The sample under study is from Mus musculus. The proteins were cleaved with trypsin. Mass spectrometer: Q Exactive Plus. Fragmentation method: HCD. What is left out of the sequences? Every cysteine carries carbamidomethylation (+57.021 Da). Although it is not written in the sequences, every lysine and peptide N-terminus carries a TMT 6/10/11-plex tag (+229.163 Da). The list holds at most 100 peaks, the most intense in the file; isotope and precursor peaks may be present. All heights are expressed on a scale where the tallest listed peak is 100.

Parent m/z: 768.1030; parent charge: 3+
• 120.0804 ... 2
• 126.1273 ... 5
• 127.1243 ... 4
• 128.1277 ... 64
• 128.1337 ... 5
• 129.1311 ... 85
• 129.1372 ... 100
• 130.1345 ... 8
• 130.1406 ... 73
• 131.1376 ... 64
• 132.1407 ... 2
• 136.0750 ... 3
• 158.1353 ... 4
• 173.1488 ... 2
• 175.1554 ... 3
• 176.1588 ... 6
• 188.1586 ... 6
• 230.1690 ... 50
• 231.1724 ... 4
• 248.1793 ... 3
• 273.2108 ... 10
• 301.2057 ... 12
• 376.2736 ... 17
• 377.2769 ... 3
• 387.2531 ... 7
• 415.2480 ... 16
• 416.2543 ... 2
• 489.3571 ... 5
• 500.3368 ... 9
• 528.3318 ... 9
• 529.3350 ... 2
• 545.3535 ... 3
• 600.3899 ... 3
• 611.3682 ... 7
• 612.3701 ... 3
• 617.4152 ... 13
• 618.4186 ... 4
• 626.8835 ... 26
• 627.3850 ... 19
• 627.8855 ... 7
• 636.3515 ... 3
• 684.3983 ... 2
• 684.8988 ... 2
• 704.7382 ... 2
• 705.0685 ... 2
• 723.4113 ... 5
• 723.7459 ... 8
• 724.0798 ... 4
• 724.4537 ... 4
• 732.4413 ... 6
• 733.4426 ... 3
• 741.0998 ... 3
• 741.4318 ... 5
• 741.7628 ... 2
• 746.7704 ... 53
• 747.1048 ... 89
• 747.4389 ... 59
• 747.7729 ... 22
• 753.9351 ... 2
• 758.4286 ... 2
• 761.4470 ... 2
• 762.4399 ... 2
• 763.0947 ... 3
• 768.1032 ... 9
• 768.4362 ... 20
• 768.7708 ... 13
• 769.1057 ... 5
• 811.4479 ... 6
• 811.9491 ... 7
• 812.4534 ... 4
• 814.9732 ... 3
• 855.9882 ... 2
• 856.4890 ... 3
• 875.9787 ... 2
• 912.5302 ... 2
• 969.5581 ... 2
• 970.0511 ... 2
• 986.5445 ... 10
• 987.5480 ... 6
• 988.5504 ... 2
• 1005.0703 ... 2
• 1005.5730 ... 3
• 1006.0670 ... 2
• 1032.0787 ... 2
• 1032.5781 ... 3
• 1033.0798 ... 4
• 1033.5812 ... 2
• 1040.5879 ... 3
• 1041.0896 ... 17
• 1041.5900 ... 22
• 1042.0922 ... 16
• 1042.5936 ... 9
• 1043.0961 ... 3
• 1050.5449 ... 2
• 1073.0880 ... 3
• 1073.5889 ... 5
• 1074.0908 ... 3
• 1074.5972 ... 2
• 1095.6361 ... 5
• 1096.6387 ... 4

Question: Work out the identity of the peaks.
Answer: 376.27 is y(1) +K, 489.36 is y(2) +L, 617.42 is y(3) +Q, 732.44 is y(4) +D, 545.35 is y(5)++ +K, 626.88 is y(6)++ +Y, 684.40 is y(7)++ +D, 301.21 is b(1) +A, 415.25 is b(2) +N, 528.33 is b(3) +L, 1050.54 is b(7), 600.39 is y(3)-NH3, 611.37 is b(4)-CH4SO, 724.45 is b(5)-CH4SO, 986.54 is b(7)-CH4SO, 273.21 is a(1), 387.25 is a(2), 500.34 is a(3), 746.77 is parent-CH4SO+++, 768.10 is parent+++, 636.35 is int DYK, 120.08 is immonium F, 136.08 is immonium Y, 230.17 is cleaved tag, 126.13 is reporter, 127.12 is reporter, 128.13 is reporter, 128.13 is reporter, 129.13 is reporter, 129.14 is reporter, 130.13 is reporter, 130.14 is reporter, 131.14 is reporter, 132.14 is reporter 13C, 231.17 is cleaved tag 13C, 377.28 is y(1) 13C, 416.25 is b(2) 13C, 529.34 is b(3) 13C, 612.37 is b(4)-CH4SO 13C, 618.42 is y(3) 13C, 627.39 is y(6)++ 13C, 627.89 is y(6)++ 13C2, 684.90 is y(7)++ 13C, 733.44 is y(4) 13C, 747.10 is parent-CH4SO+++ 13C, 747.44 is parent-CH4SO+++ 13C2, 747.77 is parent-CH4SO+++ 13C3, 768.44 is parent+++ 13C, 768.77 is parent+++ 13C2, 769.11 is parent+++ 13C3, 987.55 is b(7)-CH4SO 13C, 988.55 is b(7)-CH4SO 13C2

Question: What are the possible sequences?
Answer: ANLM[Oxidation]LFDYKDQLK
Confidence: 0.99
Next best: none in contention